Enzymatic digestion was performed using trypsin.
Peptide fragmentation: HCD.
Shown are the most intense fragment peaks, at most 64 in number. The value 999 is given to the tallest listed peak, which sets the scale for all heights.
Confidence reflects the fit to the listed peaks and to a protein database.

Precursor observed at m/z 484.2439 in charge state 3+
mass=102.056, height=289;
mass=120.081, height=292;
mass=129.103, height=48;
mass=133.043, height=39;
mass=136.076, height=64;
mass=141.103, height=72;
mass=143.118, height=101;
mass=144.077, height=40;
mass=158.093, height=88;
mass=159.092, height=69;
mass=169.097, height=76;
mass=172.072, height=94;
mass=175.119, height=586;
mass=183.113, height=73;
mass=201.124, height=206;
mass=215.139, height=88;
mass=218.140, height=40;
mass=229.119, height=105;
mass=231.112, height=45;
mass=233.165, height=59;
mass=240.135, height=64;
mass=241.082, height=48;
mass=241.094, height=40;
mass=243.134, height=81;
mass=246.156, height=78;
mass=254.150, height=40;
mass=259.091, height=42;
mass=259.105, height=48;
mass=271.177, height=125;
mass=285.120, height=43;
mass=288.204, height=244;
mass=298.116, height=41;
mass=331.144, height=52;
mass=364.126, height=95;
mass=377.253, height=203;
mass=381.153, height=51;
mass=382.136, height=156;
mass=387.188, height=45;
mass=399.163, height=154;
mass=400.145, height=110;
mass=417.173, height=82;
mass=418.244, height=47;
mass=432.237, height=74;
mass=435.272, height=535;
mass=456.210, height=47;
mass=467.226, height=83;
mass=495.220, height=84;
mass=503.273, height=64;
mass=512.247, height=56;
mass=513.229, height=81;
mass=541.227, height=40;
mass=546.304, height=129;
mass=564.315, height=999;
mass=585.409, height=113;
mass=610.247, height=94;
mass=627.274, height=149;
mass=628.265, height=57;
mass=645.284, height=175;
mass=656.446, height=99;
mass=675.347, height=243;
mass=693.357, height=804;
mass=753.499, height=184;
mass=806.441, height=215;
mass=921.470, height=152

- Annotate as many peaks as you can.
  y1 +R at 175.12 | y2 +L at 288.20 | y3 +F at 435.27 | y3^2+ at 218.14 | y4 +E at 564.32 | y5 +E at 693.36 | y6 +L at 806.44 | y7 +D at 921.47 | b2 +NG at 172.07 | b3 +S at 259.11 | b5 +GT at 417.17 | b7 +LD at 645.28 | y1-NH3 at 158.09 | y2-NH3 at 271.18 | y3-NH3 at 418.24 | y4-H2O at 546.30 | y5-H2O at 675.35 | b3-H2O at 241.09 | b4-H2O at 298.12 | b5-H2O at 399.16 | b5-NH3 at 400.15 | b6-H2O at 512.25 | b6-NH3 at 513.23 | b7-H2O at 627.27 | b7-NH3 at 628.27 | a2 at 144.08 | a3 at 231.11 | LD-CO internal at 201.12 | TL internal at 215.14 | LD internal at 229.12 | EE-H2O internal at 241.08 | LE internal at 243.13 | EE internal at 259.09 | GTLD internal at 387.19 | imm E at 102.06 | imm F at 120.08

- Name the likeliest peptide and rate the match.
  NGSGTLDLEEFLR (99%)

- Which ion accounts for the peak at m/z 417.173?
  mz=417.173; ion=b5; description=the first 5 residues (NGSGT), charge 1+

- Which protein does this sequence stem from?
  Calcyphosin (CAPS, Q13938), residues 158 to 170.

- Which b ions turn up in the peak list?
  b2, b3, b5 and b7.

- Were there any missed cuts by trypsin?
  Missed sites: 0.